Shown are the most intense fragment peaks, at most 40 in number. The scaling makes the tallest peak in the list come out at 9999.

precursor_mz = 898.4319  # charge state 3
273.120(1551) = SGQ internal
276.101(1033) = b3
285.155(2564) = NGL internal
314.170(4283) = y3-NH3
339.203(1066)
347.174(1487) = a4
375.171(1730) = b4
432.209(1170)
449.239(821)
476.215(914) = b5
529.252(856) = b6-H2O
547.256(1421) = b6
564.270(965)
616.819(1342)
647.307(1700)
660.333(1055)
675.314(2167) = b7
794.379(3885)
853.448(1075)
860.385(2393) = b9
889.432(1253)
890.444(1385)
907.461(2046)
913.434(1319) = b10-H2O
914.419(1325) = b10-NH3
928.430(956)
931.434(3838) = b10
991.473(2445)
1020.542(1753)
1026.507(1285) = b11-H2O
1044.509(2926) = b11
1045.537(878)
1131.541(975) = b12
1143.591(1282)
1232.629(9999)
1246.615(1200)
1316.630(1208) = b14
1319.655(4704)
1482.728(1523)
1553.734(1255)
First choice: MSGVTAQGQALSGQSFEDNNGLVANVV - 90%
PTMs: none | Intensity explained: 43% | Backbone bonds with an ion: 10 of 26 | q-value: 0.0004 | Specificity: one end was not made by the enzyme | Residues the ladder does not order: M1-G3, G8-Q9, G13-Q14, S15-V27

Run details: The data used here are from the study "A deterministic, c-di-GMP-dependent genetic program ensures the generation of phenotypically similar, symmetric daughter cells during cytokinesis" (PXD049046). The sample originates from Myxococcus xanthus. Experimental condition: material: cells; treatment: biotin 100 µM and cephalexin 35 µg/ml; time: 4 h; medium: 1% CTT liquid medium; extract: streptavidin enrichment of biotinylated proteins, on-bead tryptic digest. Digestion enzyme: trypsin. Measured on Orbitrap Exploris 480 (HCD).